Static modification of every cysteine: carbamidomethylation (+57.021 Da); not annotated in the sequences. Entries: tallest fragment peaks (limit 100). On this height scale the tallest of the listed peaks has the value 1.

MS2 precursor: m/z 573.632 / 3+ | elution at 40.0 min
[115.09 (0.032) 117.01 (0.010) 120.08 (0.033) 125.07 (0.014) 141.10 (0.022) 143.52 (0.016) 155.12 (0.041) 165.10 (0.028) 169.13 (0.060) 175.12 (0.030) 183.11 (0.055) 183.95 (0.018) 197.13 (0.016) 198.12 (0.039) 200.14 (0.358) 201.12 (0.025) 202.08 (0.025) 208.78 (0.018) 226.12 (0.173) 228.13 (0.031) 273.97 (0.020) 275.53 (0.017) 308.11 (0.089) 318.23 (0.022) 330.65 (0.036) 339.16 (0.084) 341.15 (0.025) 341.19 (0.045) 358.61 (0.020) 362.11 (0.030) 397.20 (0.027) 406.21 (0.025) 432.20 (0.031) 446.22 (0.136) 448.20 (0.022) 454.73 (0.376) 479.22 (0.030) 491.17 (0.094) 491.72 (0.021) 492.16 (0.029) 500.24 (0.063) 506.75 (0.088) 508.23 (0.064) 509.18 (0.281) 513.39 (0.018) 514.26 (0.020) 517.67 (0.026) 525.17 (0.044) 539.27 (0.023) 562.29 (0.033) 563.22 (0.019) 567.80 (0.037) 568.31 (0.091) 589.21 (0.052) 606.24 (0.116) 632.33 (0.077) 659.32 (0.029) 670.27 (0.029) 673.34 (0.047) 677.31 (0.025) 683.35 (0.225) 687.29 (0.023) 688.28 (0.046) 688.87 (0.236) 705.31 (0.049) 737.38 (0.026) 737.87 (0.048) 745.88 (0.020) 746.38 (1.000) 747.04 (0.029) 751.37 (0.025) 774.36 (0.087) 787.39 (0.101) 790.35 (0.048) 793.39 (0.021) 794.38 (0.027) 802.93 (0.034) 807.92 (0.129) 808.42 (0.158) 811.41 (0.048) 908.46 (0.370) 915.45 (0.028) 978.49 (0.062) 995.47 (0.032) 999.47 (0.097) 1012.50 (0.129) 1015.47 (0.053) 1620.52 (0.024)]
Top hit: NIDIERPTYTNLNR
Assignment confidence: 70%
Other candidates: NLDIERPTYTNLNR, probability 25%
Labelled peaks, taking the likeliest candidate: {"746.38": "y12++", "200.14": "a2", "688.87": "y11++", "632.33": "y10++", "978.49": "y8", "737.87": "y12-NH3++", "567.80": "y9++", "228.13": "b2", "175.12": "y1", "659.32": "b11++", "737.38": "y12-H2O++", "514.26": "int DIER"}

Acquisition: Species of origin: Lepeophtheirus salmonis. Sample conditions: material: cement (egg string material); time: adult female; extract: SDS-PAGE gel band at 100 kDa. Protease for the digest: trypsin. Acquisition: HCD on Orbitrap Eclipse.